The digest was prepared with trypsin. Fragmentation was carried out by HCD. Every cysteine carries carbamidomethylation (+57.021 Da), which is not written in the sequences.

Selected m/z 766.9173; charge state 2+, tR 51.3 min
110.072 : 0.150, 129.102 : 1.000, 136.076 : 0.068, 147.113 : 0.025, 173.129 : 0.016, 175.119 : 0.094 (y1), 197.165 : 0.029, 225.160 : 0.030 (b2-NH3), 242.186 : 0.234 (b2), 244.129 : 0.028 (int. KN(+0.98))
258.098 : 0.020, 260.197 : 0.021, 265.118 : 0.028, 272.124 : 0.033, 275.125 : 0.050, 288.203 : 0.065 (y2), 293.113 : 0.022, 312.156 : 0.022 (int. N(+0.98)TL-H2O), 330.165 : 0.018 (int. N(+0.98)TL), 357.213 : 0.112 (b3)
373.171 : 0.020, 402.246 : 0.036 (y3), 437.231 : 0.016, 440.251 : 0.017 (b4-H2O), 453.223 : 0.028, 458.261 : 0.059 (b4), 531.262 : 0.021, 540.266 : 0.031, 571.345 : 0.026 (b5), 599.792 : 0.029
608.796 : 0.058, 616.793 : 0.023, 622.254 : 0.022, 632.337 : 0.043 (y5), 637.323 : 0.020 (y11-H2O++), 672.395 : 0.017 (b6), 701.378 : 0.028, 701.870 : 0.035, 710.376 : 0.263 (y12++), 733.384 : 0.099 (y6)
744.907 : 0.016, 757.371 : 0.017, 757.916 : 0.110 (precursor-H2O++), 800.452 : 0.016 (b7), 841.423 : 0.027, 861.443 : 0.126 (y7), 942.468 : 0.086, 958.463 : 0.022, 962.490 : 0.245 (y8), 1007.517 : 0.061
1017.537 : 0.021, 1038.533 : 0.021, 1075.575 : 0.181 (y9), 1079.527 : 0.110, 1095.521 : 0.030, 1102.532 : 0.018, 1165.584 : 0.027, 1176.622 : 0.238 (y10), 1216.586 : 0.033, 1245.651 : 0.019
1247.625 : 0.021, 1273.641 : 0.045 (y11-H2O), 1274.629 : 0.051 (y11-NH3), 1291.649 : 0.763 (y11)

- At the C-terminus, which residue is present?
  The residue is arginine (R).

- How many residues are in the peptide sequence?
  13 amino acid residues.

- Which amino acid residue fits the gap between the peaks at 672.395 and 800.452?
  Taking the difference yields 128.057, in agreement with glutamine (Q), residue mass 128.059.

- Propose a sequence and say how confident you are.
  LKN(+0.98)TLTQTTENLR, probability 99%

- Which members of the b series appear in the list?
  b2, b3, b4, b5, b6 and b7.